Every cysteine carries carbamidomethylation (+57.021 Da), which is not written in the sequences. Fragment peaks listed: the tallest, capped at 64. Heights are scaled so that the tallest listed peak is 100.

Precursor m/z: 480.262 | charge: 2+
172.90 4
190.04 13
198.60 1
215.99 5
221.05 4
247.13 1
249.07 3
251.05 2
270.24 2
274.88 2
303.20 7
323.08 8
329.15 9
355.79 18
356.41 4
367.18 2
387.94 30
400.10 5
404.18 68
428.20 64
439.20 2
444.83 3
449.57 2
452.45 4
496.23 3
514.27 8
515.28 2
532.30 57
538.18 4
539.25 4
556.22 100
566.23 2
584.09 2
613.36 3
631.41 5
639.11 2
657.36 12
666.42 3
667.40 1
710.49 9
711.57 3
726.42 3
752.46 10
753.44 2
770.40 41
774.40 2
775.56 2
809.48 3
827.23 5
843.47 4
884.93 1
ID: SQLVQTIGN (prob. 99%)
Molecular formula: C40H70N12O15
Calculated mass: 958.5084 Da
Explained intensity: 74%
Backbone bonds with an ion: 6 of 8
Protein's organism: Bacillus subtilis
Residues the ladder does not order: S1-Q2, G8-N9
Peak labels: 190.04 y2, 215.99 b2, 303.20 y3, 329.15 b3, 404.18 y4, 428.20 b4, 514.27 y5-H2O, 532.30 y5, 538.18 b5-H2O, 556.22 b5, 613.36 y6-H2O, 631.41 y6, 657.36 b6, 726.42 y7-H2O, 752.46 b7-H2O, 770.40 b7, 809.48 b8-H2O

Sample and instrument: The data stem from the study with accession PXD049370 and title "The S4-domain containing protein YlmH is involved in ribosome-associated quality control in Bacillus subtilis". Source organism: Bacillus subtilis subsp. subtilis str. 168. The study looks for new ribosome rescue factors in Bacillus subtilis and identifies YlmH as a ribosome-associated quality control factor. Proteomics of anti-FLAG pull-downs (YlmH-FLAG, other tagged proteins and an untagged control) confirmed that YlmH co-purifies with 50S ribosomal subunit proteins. FLAG-tagged protein pulled down with anti-FLAG M2 beads from LB-grown cells, SDS-PAGE, in-gel trypsin digestion, C18 cleanup; Easy-nLC 1200, 50 cm C18 column, 60 min gradient, Q Exactive Plus, HCD, label-free. Sample conditions: strain: 168; material: cells; medium: LB; extract: anti-FLAG affinity pull-down, in-gel tryptic digest. Proteolytic enzyme: trypsin. Instrument for these spectra: Q Exactive Plus. Fragment m/z values are accurate only to about 0.5.